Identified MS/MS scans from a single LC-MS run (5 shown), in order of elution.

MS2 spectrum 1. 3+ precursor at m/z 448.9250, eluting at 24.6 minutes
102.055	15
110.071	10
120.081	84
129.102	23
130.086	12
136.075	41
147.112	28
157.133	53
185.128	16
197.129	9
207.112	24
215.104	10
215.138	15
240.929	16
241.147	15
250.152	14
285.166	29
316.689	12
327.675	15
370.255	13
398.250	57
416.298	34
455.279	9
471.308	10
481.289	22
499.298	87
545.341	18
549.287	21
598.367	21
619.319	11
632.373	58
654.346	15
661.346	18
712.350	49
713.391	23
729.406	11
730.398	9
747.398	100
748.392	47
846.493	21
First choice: RQITVDSEIRK
Chance of being right: 0.99
Elemental formula: C56H101N19O19; Cleavages seen: 8 of 10; Order taken from the database: R1-Q2, I9-R10
Peak assignments:
- 102.055: Imm-E
- 129.102: y1-H2O
- 130.086: y1-NH3
- 147.112: y1
- 197.129: int(IT-H2O)
- 215.104: int(VD)
- 215.138: int(IT)
- 241.147: b4-H2O^2
- 250.152: b4^2
- 285.166: b2
- 316.689: y5^2
- 370.255: a3
- 398.250: b3
- 416.298: y3
- 481.289: b4-H2O
- 499.298: b4
- 545.341: y4
- 598.367: b5
- 632.373: y5
- 713.391: b6
- 747.398: y6

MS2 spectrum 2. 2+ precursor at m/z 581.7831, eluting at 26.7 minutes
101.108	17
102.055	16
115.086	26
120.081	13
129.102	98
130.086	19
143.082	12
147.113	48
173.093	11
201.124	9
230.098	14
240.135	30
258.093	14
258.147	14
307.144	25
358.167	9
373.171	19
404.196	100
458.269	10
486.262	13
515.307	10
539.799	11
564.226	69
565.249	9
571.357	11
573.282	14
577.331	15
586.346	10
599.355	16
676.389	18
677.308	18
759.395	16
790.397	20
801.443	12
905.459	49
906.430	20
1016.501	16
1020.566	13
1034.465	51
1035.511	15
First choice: KEDLIC(cam)PC(cam)K
Chance of being right: 0.99
Elemental formula: C48H83N13O16S2; Cleavages seen: 8 of 8; Order taken from the database: none
Peak assignments:
- 101.108: a1
- 102.055: Imm-E
- 129.102: y1-H2O
- 130.086: y1-NH3
- 147.113: y1
- 230.098: int(C(cam)P-CO)
- 240.135: b2-H2O
- 258.093: int(C(cam)P)
- 258.147: b2
- 307.144: y2
- 373.171: b3
- 404.196: y3
- 564.226: y4
- 677.308: y5
- 790.397: y6
- 1034.465: y8

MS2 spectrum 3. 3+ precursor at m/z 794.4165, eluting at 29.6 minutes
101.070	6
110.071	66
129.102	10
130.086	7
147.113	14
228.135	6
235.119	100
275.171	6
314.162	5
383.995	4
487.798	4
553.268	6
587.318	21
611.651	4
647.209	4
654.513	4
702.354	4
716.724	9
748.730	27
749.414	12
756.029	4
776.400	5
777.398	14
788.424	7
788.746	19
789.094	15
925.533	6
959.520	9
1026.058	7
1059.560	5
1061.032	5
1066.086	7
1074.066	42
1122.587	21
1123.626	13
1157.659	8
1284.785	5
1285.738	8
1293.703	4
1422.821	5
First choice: HPPEASVQIHQVSRIDGPTGQK
Chance of being right: 0.90
Elemental formula: C102H165N33O33; Cleavages seen: 6 of 21; Order taken from the database: P3-I15, G17-G20
Peak assignments:
- 101.070: Imm-Q
- 110.071: Imm-H
- 129.102: y1-H2O
- 130.086: y1-NH3
- 147.113: y1
- 228.135: int(VQ)
- 235.119: b2
- 275.171: y2
- 314.162: b3-H2O
- 587.318: y6
- 702.354: y7
- 748.730: y21^3
- 788.424: precursor-H2O^3
- 788.746: precursor-NH3^3
- 1074.066: y20^2
- 1122.587: y21^2

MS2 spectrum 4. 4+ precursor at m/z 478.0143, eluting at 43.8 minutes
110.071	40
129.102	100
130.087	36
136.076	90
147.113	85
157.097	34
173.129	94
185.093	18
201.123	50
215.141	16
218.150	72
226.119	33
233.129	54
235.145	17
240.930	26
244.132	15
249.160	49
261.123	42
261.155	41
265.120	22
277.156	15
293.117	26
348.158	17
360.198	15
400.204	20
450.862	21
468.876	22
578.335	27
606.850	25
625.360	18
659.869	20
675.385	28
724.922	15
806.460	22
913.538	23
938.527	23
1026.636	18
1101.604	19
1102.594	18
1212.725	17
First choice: LSPYVHYTFRVTAINK
Chance of being right: 0.90
Elemental formula: C90H137N23O23; Cleavages seen: 4 of 15; Order taken from the database: L1-S2, P3-H6, Y7-I14
Peak assignments:
- 110.071: Imm-H
- 129.102: y1-H2O
- 130.087: y1-NH3
- 136.076: Imm-Y
- 147.113: y1
- 173.129: a2
- 201.123: b2
- 244.132: y2-NH3
- 261.155: y2
- 348.158: int(SPY)
- 606.850: y10^2

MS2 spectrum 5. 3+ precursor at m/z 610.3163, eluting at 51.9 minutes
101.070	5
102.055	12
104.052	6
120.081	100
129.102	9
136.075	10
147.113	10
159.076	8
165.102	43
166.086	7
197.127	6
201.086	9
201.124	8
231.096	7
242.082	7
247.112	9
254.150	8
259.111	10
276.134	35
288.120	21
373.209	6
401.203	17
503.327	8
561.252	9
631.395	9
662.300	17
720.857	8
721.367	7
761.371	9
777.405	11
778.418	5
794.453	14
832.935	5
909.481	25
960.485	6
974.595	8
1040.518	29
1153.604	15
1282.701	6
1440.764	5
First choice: FQLSAEIMDYQSRLK
Chance of being right: 0.99
Elemental formula: C81H129N21O25S; Cleavages seen: 9 of 14; Order taken from the database: F1-Q2, S4-E6, S12-L14
Peak assignments:
- 101.070: Imm-Q
- 102.055: Imm-E
- 104.052: Imm-M
- 120.081: Imm-F
- 129.102: y1-H2O
- 136.075: Imm-Y
- 147.113: y1
- 159.076: int(SA)
- 201.086: int(AE)
- 201.124: int(LS)
- 259.111: b2-NH3
- 276.134: b2
- 288.120: int(SAE)
- 401.203: int(LSAE)
- 503.327: y4
- 631.395: y5
- 720.857: y12^2
- 777.405: y13^2
- 794.453: y6
- 909.481: y7
- 1040.518: y8
- 1153.604: y9

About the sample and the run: Organism(s): Homo sapiens. Protease for the digest: trypsin. The method of fragmentation was HCD.